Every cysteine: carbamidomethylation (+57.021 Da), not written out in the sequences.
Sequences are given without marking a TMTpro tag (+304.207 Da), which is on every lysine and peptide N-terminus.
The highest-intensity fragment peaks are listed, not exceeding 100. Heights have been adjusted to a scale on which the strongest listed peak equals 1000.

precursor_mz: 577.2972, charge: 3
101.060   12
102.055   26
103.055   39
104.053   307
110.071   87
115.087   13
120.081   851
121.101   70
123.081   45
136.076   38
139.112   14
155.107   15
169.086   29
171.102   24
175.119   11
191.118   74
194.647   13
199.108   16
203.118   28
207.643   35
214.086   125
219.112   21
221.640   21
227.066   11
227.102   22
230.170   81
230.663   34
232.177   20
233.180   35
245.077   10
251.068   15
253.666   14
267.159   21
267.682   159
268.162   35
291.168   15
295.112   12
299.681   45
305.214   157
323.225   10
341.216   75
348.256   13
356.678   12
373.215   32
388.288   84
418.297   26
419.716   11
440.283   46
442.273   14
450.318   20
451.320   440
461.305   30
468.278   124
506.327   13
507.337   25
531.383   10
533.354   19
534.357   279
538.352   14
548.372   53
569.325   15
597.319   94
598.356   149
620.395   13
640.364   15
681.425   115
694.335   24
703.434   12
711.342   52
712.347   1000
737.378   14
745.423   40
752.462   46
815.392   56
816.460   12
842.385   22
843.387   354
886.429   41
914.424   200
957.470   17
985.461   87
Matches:
1. YEDMAAFM[Oxidation]K (0.99)
Modified residues: oxidation on M8
Formula: C65[13C]14H122N12[15N]4O22S2
Precursor error: -0.8 ppm
Intensity explained: 79%
Bonds covered: 8 of 8
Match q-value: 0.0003
Protein: 14-3-3 protein sigma (SFN, P31947)
Location: 19-27
Organism: Homo sapiens
Observed mass: 1728.870 Da
Stretches of unproven order: none
Interpreted peaks: 102.055 = immonium E | 104.053 = immonium M | 120.081 = immonium F | 136.076 = immonium Y | 191.118 = internal AF-CO | 219.112 = internal AF | 227.066 = internal ED-H2O | 245.077 = internal ED | 267.682 = y2-CH4SO(2+) | 291.168 = y2-NH3(2+) | 295.112 = internal FM[Oxidation] | 299.681 = y2(2+) | 305.214 = cleaved tag | 341.216 = y3-CH4SO(2+) | 373.215 = y3(2+) | 440.283 = a1 | 451.320 = y1 | 468.278 = b1 | 534.357 = y2-CH4SO | 569.325 = a2 | 597.319 = b2 | 598.356 = y2 | 681.425 = y3-CH4SO | 694.335 = b3-H2O | 712.347 = b3 | 745.423 = y3 | 752.462 = y4-CH4SO | 815.392 = a4 | 816.460 = y4 | 843.387 = b4 | 886.429 = a5 | 914.424 = b5 | 957.470 = a6 | 985.461 = b6

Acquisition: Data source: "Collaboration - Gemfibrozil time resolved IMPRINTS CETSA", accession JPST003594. Sample source (organism): Homo sapiens. The sample: strain: PC3; fraction: 12. The digestion used trypsin. Run on Q Exactive, fragmented with HCD.